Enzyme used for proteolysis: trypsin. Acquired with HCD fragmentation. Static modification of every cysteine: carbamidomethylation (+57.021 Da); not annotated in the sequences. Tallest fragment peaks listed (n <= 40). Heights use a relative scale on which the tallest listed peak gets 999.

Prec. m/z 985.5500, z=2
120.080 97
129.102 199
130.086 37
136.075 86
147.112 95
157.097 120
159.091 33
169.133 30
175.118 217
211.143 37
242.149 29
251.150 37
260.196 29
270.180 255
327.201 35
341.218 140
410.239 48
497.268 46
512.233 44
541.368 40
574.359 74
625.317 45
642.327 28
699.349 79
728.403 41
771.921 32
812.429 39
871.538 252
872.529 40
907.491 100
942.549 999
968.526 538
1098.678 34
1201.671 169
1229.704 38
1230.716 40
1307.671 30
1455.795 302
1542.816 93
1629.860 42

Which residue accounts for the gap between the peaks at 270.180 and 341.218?
The gap comes to 71.038. The residue that fits is alanine (A), residue mass 71.037.

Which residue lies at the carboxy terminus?
The residue is lysine (K).

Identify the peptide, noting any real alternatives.
(carb)-IIASSPEMNLPTVSALRK (0.90)

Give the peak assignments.
1455.80 y13
270.18 b2
871.54 y8
129.10 a1
341.22 b3
157.10 b1
907.49 y17^2+
147.11 y1
1542.82 y14
574.36 y5
410.24 b4-H2O
497.27 b5-H2O
1629.86 y15
728.40 y13^2+
1230.72 y11 iso1
1229.70 y11
211.14 LP internal
130.09 y1-NH3
1098.68 y10
771.92 y14^2+

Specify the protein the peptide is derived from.
Pyrroline-5-carboxylate reductase 2 (PYCR2, Q96C36), residues 30 to 47.

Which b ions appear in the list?
b1, b2 and b3.